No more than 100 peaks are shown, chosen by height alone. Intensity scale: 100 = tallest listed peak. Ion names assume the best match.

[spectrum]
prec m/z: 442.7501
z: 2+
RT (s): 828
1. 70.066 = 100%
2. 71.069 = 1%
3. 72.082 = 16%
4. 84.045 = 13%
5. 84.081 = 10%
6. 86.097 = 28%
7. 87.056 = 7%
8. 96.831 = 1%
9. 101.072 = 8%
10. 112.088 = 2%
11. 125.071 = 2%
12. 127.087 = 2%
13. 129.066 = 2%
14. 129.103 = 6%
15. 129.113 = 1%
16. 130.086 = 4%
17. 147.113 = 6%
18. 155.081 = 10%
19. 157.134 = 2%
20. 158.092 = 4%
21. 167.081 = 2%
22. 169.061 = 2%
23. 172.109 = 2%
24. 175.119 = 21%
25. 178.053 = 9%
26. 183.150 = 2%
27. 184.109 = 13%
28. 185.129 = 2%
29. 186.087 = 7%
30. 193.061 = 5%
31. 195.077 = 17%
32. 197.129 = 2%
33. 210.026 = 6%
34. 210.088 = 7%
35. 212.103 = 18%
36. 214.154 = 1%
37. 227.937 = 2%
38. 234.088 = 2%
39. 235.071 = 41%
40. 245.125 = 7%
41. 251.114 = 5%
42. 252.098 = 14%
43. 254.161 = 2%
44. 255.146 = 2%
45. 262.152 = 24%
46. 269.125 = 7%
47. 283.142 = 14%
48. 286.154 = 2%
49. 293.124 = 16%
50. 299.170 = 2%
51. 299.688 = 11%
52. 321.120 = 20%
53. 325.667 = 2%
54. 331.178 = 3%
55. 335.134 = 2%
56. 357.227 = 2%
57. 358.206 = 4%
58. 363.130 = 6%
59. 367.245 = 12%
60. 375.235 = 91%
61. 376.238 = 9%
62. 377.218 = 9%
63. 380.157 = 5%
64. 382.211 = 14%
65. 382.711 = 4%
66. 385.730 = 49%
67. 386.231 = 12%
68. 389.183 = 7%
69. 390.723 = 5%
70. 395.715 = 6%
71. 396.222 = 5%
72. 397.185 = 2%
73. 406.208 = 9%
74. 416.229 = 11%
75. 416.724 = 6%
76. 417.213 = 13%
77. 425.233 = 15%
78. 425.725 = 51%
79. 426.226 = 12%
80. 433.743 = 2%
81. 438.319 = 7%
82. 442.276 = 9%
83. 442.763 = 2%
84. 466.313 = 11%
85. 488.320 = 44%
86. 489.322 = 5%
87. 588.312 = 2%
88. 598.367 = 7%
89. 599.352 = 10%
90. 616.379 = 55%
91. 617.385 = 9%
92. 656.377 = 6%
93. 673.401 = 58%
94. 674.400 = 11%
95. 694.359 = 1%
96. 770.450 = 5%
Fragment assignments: 175.119 = y1, 262.152 = y2, 375.235 = y3, 488.320 = y4, 616.379 = y5, 673.401 = y6, 770.450 = y7, 385.730 = y7^2, 212.103 = b2, 269.125 = b3, 397.185 = b4, 158.092 = y1-17, 245.125 = y2-17, 357.227 = y3-18, 358.206 = y3-17, 598.367 = y5-18, 599.352 = y5-17, 299.688 = y5-18^2, 656.377 = y6-17, 377.218 = y7-17^2, 195.077 = b2-17, 251.114 = b3-18, 252.098 = b3-17, 380.157 = b4-17, 87.056 = a1, 184.109 = a2, 433.743 = parent-18^2, 127.087 = internal-PG-28, 155.081 = internal-PG, 186.087 = internal-GQ, 283.142 = internal-PGQ, 299.170 = internal-GQI, 396.222 = internal-PGQI, 70.066 = imm. P, 84.045 = imm. Q-17, 86.097 = imm. L/I, 101.072 = imm. Q, 112.088 = imm. R-17, 129.113 = imm. R, 71.069 = imm. P+i, 376.238 = y3+i, 386.231 = y7^2+i, 489.322 = y4+i, 617.385 = y5+i, 674.400 = y6+i
Peptide call: NPGQILSR
ID confidence: almost certain, 99%
Other contenders: none found
PTMs: none; Error: -2.2 ppm; Share of listed intensity explained: 66%; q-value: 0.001; Observed mass: 883.486 Da; Order not shown by the fragments: none

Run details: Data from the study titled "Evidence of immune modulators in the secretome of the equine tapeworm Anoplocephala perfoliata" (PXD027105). Culture supernatant (DMEM, 39 °C, 5 h) centrifuged, filtered, concentrated, SEC-purified into EVs and EV-depleted ESP; EV surface shaved with trypsin (gel-free); EVs/ESP run on 1D SDS-PAGE, gel slices in-gel digested; nanoLC-MS/MS on Q Exactive HF. Sample details: organism: Anoplocephala perfoliata; material: excretory-secretory products (culture supernatant of adult worms); medium: supplemented DMEM; time: 5 h in vitro maintenance. The peptides result from digestion with trypsin. Acquisition instrument: Q Exactive HF.